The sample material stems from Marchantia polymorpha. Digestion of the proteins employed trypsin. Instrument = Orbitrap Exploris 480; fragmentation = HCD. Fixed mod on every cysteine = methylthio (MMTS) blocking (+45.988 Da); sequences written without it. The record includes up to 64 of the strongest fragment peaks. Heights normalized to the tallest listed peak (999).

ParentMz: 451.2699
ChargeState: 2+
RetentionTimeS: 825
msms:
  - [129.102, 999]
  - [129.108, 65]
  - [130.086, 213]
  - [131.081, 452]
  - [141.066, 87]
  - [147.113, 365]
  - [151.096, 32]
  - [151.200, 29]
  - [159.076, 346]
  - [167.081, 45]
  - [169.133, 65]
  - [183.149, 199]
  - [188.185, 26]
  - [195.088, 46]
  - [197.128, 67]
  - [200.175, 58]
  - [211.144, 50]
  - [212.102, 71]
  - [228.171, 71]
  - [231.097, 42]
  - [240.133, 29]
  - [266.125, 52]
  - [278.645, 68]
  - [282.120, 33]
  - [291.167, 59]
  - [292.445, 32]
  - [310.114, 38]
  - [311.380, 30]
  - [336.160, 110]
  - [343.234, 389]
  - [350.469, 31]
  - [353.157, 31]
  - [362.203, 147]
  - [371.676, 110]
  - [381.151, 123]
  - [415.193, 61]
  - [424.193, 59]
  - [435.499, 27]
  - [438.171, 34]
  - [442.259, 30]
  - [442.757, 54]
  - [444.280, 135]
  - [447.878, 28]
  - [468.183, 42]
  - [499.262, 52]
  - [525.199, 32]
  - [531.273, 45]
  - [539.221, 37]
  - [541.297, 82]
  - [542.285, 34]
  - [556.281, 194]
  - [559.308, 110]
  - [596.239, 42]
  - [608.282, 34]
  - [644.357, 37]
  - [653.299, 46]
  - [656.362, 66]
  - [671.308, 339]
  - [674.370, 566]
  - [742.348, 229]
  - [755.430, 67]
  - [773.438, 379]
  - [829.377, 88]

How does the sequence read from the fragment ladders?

The precursor has m/z 451.2699 and charge 2+, which gives a neutral mass of 900.525 Da.

Beginning at water plus a proton (19.018), read the y ions from the C-terminus:
y1 147.113: +128.095 = K
y3 343.234: +196.121 = a mass that would fit P + V
y4 444.280: +101.046 = T
y6 674.370: +230.090 = a mass that would fit E + T, or M + V
y7 773.438: +99.068 = V
Intact peptide (MH+) less the final y ion: 128.09 = K

Reading from the N-terminal end, the b series starts at a proton (1.007):
b2 228.171: +227.164 = a mass that would fit K + V
b? 559.308: +331.137 = a gap, left open
b? 656.362: +97.054 = P
b? 755.430: +99.068 = V
The last b ion falls 128.09 short of MH+ minus water, which corresponds to K

Result: KV[230.090 Da]TPVK, incomplete where a mass is shown.

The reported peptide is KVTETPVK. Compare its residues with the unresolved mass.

230.090: TE, 230.090 by calculation
The peptide's calculated mass is 900.528 Da.

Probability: 0.99
Peak labels:
y1: 147.11
y3: 343.23
y4: 444.28
y6: 674.37
y7: 773.44
b2: 228.17
b5: 559.31
b6: 656.36
b7: 755.43
y1-H2O: 129.10
y1-NH3: 130.09
b2-NH3: 211.14
b5-H2O: 541.30
b5-NH3: 542.29
a2: 200.18
precursor-NH3++: 442.76